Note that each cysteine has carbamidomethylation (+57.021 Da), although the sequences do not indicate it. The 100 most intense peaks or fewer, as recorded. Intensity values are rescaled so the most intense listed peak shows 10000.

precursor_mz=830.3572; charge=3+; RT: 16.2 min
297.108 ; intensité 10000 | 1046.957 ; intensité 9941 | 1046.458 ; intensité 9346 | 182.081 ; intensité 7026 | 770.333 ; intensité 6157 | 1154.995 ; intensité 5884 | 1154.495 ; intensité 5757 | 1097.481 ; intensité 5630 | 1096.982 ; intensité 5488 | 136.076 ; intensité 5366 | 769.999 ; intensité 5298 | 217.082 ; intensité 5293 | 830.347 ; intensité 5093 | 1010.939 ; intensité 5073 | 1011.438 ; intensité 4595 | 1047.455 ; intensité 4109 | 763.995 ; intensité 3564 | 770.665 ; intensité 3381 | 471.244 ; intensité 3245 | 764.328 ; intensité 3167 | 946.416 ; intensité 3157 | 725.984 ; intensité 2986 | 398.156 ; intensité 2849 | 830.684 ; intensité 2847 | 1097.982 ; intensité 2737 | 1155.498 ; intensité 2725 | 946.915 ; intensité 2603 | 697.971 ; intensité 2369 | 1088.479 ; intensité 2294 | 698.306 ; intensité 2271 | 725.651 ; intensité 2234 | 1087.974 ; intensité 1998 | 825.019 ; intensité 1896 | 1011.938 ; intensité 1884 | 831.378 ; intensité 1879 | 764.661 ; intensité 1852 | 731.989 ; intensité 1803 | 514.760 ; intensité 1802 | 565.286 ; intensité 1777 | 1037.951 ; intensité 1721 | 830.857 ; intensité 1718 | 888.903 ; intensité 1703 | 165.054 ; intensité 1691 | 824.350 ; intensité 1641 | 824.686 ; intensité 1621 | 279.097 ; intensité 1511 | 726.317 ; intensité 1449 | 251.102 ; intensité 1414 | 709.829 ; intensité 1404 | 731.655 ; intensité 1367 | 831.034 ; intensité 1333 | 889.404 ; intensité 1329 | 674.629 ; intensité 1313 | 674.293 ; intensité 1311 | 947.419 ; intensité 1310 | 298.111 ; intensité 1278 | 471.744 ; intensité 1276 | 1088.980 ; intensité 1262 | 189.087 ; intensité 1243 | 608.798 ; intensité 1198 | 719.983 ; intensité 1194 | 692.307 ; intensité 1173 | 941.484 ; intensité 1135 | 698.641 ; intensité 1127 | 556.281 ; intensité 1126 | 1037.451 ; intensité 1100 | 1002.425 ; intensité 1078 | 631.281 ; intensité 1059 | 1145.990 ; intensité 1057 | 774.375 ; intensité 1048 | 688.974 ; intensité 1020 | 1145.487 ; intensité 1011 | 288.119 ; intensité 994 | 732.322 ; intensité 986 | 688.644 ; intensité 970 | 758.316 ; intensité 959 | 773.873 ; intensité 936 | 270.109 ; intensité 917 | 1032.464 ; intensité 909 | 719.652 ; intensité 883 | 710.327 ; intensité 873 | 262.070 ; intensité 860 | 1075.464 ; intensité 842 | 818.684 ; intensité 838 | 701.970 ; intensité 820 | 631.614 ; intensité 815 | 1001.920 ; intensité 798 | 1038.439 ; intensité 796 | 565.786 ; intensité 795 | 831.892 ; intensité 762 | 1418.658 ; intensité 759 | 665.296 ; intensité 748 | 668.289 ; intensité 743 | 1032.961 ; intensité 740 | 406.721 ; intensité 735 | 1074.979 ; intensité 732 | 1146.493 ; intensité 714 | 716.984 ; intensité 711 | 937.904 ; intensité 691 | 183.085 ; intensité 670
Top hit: KRSPQGSAESTSSDKDDDEATDY (prob. 99%)
Modifications: none
Monoisotopic mass: 2488.0474 Da
Mass error: +1.0 ppm
Matched intensity: 65%
Bonds covered: 13 of 22
From protein: Small G protein signaling modulator 1 (SGSM1, Q2NKQ1)
Location: 395-417
Species: Homo sapiens
Observed mass: 2488.050 Da
Cleavage: one end was not made by the enzyme
Order not fixed by the main ion series: K1-A8, S13-D14
Assigned peaks: [(136.076, "Imm-Y"), (182.081, "y1"), (183.085, "y1 13C"), (189.087, "internal ST"), (217.082, "internal ES"), (270.109, "internal SAE-H2O"), (279.097, "y2-H2O"), (288.119, "internal SAE"), (297.108, "y2"), (298.111, "y2 13C"), (398.156, "y3"), (406.721, "b8^2"), (471.244, "b9^2"), (471.744, "b9^2 13C"), (514.760, "b10^2"), (556.281, "b11-H2O^2"), (565.286, "b11^2"), (565.786, "b11^2 13C"), (608.798, "b12^2"), (709.829, "b14^2"), (710.327, "b14^2 13C"), (773.873, "b15^2"), (774.375, "b15^2 13C"), (824.350, "precursor-H2O^3"), (824.686, "precursor-H2O^3 13C"), (825.019, "precursor-H2O^3 13C2"), (888.903, "b17^2"), (889.404, "b17^2 13C"), (941.484, "b9"), (946.416, "b18^2"), (946.915, "b18^2 13C"), (947.419, "b18^2 13C2"), (1002.425, "b19-NH3^2"), (1010.939, "b19^2"), (1011.438, "b19^2 13C"), (1011.938, "b19^2 13C2"), (1037.451, "b20-H2O^2"), (1037.951, "b20-NH3^2"), (1046.458, "b20^2"), (1046.957, "b20^2 13C"), (1047.455, "b20^2 13C2"), (1087.974, "b21-H2O^2"), (1088.479, "b21-H2O^2 13C"), (1088.980, "b21-H2O^2 13C2"), (1096.982, "b21^2"), (1097.481, "b21^2 13C"), (1097.982, "b21^2 13C2"), (1145.487, "b22-H2O^2"), (1145.990, "b22-H2O^2 13C"), (1146.493, "b22-H2O^2 13C2"), (1154.495, "b22^2"), (1154.995, "b22^2 13C"), (1155.498, "b22^2 13C2"), (1418.658, "b14")]

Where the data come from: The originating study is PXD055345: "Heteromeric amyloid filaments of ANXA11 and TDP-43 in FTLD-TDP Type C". The biological source of the sample is Homo sapiens. Sample details: material: prefrontal cortex, sarkosyl-insoluble filament extract; clinical group: FTLD-TDP type C; extract: sarkosyl-insoluble, chymotrypsin digest; fraction: 1. The enzyme used for digestion was chymotrypsin. Acquisition details: instrument Q Exactive Plus, fragmentation HCD.